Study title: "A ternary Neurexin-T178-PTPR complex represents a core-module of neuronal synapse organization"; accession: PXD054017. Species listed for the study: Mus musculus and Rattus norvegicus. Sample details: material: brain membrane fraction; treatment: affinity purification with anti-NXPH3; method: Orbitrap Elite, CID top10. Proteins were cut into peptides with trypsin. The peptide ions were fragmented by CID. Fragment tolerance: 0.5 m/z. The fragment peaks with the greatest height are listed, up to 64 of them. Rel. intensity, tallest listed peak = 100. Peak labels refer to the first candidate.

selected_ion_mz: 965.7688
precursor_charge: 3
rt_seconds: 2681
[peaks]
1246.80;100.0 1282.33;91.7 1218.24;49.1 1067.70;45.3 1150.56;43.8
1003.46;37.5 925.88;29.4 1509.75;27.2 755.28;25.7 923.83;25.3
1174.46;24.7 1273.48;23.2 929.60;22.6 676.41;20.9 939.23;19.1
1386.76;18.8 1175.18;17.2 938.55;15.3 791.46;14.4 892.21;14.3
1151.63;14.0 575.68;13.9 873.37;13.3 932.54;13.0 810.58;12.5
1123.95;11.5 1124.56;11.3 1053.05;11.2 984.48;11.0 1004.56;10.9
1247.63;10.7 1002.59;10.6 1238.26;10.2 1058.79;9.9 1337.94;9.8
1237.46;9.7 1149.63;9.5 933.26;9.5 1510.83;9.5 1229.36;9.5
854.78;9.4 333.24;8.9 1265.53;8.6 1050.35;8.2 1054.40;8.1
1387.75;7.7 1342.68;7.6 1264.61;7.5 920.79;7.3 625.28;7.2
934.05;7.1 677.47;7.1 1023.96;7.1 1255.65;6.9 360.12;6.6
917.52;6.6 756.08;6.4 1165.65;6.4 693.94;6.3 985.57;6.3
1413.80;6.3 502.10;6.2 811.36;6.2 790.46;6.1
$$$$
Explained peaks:
676.41: y6
791.46: y7
1003.46: y9
1150.56: y10
1265.53: y11
1509.75: y13
755.28: y13(2+)
923.83: y16(2+)
1023.96: y18(2+)
1067.70: y19(2+)
1123.95: y20(2+)
1174.46: y21(2+)
1246.80: y23(2+)
1282.33: y24(2+)
333.24: b3
1386.76: b14
693.94: b14(2+)
873.37: b17(2+)
1053.05: b20(2+)
810.58: y14-H2O(2+)
1165.65: y21-H2O(2+)
1218.24: y22(2+) or b23(2+)
677.47: y6 isotope
1004.56: y9 isotope
1151.63: y10 isotope
1387.75: b14 isotope
1510.83: y13 isotope
Hits: {"M(ox)GQAGSTISNSHAQPFDFPDDSQN(deam)AKK": 0.70, "M(ox)GQAGSTISNSHAQPFDFPDDSQ(deam)NAKK": 0.25}
Source protein: Gap junction alpha-1 protein (Gja1, P23242)
Protein positions: 320-346